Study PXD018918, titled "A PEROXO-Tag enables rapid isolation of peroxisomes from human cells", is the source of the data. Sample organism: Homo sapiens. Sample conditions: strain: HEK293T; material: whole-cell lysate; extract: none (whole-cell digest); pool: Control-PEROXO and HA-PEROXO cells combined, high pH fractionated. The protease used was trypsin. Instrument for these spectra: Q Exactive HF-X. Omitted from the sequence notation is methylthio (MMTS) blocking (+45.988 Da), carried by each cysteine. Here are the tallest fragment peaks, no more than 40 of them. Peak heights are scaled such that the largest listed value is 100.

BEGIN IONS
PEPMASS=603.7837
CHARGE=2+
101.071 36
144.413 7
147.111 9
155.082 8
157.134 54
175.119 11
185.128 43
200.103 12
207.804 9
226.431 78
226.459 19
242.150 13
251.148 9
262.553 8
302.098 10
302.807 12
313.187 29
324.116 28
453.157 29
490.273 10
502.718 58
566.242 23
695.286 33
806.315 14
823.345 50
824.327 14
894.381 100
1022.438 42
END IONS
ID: ALQAQEIECR 0.99
Chemical formula: C48H83N15O17S2
Calculated monoisotopic mass: 1205.5533 Da
Taxon: Homo sapiens
Observed mass: 1205.553 Da
Peak labels:
* 101.071 = immonium Q
* 157.134 = a(2)
* 175.119 = y(1)
* 185.128 = b(2)
* 200.103 = int(QA)
* 242.150 = int(LQ)
* 313.187 = b(3)
* 324.116 = y(2)
* 453.157 = y(3)
* 502.718 = y(8)-H2O^2
* 566.242 = y(4)
* 695.286 = y(5)
* 806.315 = y(6)-NH3
* 823.345 = y(6)
* 894.381 = y(7)
* 1022.438 = y(8)